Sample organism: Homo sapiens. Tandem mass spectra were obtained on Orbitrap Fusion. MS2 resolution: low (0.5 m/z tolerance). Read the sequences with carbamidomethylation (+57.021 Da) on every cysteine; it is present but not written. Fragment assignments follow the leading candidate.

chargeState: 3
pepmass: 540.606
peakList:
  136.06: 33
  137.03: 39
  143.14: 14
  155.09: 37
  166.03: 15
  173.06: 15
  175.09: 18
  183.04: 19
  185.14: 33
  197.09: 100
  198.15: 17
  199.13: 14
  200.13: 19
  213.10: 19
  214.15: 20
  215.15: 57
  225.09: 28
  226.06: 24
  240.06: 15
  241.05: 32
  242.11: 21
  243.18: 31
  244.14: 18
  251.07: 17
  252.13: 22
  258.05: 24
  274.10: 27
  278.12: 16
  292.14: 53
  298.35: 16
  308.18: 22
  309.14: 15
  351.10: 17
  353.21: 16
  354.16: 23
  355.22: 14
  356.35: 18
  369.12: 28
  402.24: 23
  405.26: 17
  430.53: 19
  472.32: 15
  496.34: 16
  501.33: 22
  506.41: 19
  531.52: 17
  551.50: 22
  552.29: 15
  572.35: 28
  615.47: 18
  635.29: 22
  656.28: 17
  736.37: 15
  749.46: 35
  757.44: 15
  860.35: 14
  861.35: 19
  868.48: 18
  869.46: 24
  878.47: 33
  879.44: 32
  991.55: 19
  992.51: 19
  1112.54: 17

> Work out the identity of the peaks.
y1+ at 155.09, y2+ at 292.14, y3+ at 405.26, y4+ at 506.41, y5+ at 635.29, y6+ at 749.46, y7+ at 878.47, y8+ at 991.55, y8++ at 496.34, b2+ at 243.18, b4+ at 501.33, y9-H2O++ at 551.50, b3-H2O+ at 354.16, a2+ at 215.15

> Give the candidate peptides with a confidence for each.
ELEEQLENETLHK(+8) - almost certain

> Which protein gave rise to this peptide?
Shootin-1 (SHTN1, A0MZ66), residues 289 to 301.